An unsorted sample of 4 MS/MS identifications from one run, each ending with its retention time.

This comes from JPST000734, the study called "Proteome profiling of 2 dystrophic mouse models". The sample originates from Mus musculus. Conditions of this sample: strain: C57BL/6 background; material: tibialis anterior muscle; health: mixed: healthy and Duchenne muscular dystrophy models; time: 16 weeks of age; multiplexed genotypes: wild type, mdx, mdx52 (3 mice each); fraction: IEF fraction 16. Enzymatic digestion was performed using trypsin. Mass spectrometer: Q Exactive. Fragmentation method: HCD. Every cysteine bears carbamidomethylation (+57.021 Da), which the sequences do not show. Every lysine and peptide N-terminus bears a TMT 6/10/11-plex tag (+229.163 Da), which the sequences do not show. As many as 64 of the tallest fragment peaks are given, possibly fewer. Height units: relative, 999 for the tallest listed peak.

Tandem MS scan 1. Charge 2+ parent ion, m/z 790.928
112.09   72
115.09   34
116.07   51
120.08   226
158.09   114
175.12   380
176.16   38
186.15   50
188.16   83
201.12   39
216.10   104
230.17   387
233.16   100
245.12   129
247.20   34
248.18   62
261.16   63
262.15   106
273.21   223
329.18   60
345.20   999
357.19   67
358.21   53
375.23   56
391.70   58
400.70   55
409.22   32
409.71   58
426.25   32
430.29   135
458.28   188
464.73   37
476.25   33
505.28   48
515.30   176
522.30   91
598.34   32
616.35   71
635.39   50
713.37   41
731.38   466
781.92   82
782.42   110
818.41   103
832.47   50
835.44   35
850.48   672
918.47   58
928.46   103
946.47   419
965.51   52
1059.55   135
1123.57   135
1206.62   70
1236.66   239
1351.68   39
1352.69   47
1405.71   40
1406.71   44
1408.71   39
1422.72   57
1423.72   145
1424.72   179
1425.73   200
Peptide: DLGTDSQIFISR
Estimated confidence: 0.99
Fragment annotation: 112.09 imm. R-NH3 | 120.08 imm. F | 158.09 y1-NH3 | 175.12 y1 | 201.12 int(IS) | 216.10 int(SQ) | 230.17 intact tag | 233.16 int(IF-CO) | 245.12 y2-NH3 | 261.16 int(IF) | 262.15 y2 | 329.18 int(SQI) | 345.20 b1 | 358.21 y3-NH3 | 375.23 y3 | 430.29 a2 | 458.28 b2 | 476.25 int(SQIF) | 505.28 y4-NH3 | 515.30 b3 | 522.30 y4 | 598.34 b4-H2O | 616.35 b4 | 635.39 y5 | 713.37 b5-H2O | 731.38 b5 | 781.92 parent-H2O 2+ | 782.42 parent-H2O 2+ isotope | 818.41 b6 | 832.47 y7-H2O | 850.48 y7 | 918.47 a7 | 928.46 b7-H2O | 946.47 b7 | 965.51 y8 | 1059.55 b8 | 1123.57 y10 | 1206.62 b9 | 1236.66 y11
tR = 49.8 min

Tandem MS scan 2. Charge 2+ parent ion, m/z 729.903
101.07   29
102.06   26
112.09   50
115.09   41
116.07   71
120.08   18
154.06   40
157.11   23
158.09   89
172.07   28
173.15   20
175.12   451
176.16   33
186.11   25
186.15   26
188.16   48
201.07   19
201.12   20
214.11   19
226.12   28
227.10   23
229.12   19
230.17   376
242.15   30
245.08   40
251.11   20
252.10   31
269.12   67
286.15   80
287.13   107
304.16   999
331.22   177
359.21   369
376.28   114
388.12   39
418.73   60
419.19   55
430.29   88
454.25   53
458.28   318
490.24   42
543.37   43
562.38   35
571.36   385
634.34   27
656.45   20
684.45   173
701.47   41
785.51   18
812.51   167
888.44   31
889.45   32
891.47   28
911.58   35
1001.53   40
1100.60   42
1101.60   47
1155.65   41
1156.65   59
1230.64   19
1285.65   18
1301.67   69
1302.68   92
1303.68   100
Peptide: EVLLQVEDER
Estimated confidence: 0.99
Fragment annotation: 101.07 imm. Q | 102.06 imm. E | 112.09 imm. R-NH3 | 157.11 y1-H2O | 158.09 y1-NH3 | 175.12 y1 | 201.12 int(VE-CO) | 229.12 int(VE) | 230.17 intact tag | 242.15 int(LQ) | 245.08 int(ED) | 286.15 y2-H2O | 287.13 y2-NH3 | 304.16 y2 | 331.22 a1 | 359.21 b1 | 419.19 y3 | 430.29 a2 | 458.28 b2 | 543.37 a3 | 571.36 b3 | 656.45 a4 | 684.45 b4 | 812.51 b5 | 888.44 y7 | 889.45 y7 isotope | 911.58 b6 | 1001.53 y8 | 1100.60 y9 | 1101.60 y9 isotope | 1155.65 b8
tR = 46.1 min

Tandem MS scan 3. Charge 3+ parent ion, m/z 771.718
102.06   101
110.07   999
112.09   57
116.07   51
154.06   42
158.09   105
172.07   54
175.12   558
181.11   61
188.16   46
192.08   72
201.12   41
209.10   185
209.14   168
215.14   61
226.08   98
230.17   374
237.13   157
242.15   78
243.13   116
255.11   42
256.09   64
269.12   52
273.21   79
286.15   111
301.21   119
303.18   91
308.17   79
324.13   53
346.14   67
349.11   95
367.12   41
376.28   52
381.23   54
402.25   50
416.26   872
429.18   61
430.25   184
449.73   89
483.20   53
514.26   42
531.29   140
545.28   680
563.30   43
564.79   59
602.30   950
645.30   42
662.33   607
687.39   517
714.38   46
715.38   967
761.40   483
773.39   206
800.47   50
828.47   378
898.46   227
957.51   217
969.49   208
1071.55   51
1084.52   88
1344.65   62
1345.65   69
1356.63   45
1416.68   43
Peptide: AEDGILENGTDAHVMDLQR
Estimated confidence: 0.99
Fragment annotation: 102.06 imm. E | 110.07 imm. H | 112.09 imm. R-NH3 | 158.09 y1-NH3 | 172.07 int(NG) | 175.12 y1 | 181.11 int(AH-CO) | 209.10 int(AH) | 209.14 int(HV-CO) | 215.14 int(LE-CO) | 230.17 intact tag | 237.13 int(HV) | 242.15 int(LQ) | 243.13 int(LE) | 273.21 a1 | 286.15 y2-NH3 | 301.21 b1 | 303.18 y2 | 308.17 int(AHV) | 324.13 int(DAH) | 346.14 int(VMD) | 402.25 a2 | 416.26 y3 | 430.25 b2 | 449.73 y7 2+ | 483.20 int(HVMD) | 514.26 y4-NH3 | 531.29 y4 | 545.28 b3 | 602.30 b4 | 645.30 y5-NH3 | 662.33 y5 | 687.39 a5 | 715.38 b5 | 761.40 y6 | 800.47 a6 | 828.47 b6 | 898.46 y7 | 957.51 b7 | 969.49 y8 | 1071.55 b8 | 1084.52 y9 | 1344.65 b11 | 1345.65 b11 isotope | 1356.63 y12
tR = 45.5 min

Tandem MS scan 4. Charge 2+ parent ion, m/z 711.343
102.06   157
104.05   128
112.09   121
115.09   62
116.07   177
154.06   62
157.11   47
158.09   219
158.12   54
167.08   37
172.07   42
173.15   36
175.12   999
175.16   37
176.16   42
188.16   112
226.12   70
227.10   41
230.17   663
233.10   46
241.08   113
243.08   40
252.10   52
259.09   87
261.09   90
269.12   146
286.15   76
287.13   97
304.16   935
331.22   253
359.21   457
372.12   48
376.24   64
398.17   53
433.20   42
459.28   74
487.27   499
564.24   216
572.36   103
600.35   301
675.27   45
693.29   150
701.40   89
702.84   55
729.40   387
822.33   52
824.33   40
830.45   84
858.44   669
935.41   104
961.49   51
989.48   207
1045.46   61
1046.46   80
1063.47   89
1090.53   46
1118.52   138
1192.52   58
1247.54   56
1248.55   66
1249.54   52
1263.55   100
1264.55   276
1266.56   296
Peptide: EQLEEMEER
Estimated confidence: 0.99
Fragment annotation: 102.06 imm. E | 104.05 imm. M | 112.09 imm. R-NH3 | 157.11 y1-H2O | 158.09 y1-NH3 | 175.12 y1 | 230.17 intact tag | 233.10 int(EM-CO) | 241.08 int(EE-H2O) | 243.08 int(EM-H2O) | 259.09 int(EE) | 261.09 int(EM) | 286.15 y2-H2O | 287.13 y2-NH3 | 304.16 y2 | 331.22 a1 | 359.21 b1 | 433.20 y3 | 459.28 a2 | 487.27 b2 | 564.24 y4 | 572.36 a3 | 600.35 b3 | 675.27 y5-H2O | 693.29 y5 | 701.40 a4 | 702.84 parent-NH3 2+ | 729.40 b4 | 822.33 y6 | 830.45 a5 | 858.44 b5 | 935.41 y7 | 961.49 a6 | 989.48 b6 | 1045.46 y8-H2O | 1046.46 y8-H2O isotope | 1063.47 y8 | 1090.53 a7 | 1118.52 b7
tR = 33.8 min